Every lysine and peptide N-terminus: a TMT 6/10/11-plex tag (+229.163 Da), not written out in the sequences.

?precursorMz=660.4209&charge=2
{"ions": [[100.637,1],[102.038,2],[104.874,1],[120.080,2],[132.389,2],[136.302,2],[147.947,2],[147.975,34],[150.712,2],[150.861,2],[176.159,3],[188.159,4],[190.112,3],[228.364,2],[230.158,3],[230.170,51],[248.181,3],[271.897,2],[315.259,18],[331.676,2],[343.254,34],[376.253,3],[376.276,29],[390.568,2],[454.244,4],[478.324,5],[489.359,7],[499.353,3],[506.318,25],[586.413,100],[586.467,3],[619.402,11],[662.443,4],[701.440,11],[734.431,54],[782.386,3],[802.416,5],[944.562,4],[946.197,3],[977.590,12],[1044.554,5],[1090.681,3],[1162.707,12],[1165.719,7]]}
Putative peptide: IYIDPLK
How sure: 0.99
Modified residues: only the fixed ones; Molecular formula: C58[13C]8H108N10[15N]2O15; Explained intensity: 73%; Bond coverage: 6 of 6; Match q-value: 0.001; Order taken from the database: none
Peak annotations: 230.170 (tag ion) | 315.259 (a1) | 343.254 (b1) | 376.276 (y1) | 478.324 (a2) | 489.359 (y2) | 506.318 (b2) | 586.413 (y3) | 619.402 (b3) | 701.440 (y4) | 734.431 (b4) | 944.562 (b6) | 977.590 (y6)

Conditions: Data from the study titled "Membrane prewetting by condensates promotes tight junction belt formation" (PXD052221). Organism: Canis lupus familiaris. Sample conditions: strain: MDCK-II. Digestion of the proteins employed trypsin. Note that the instrument was Orbitrap Fusion Lumos.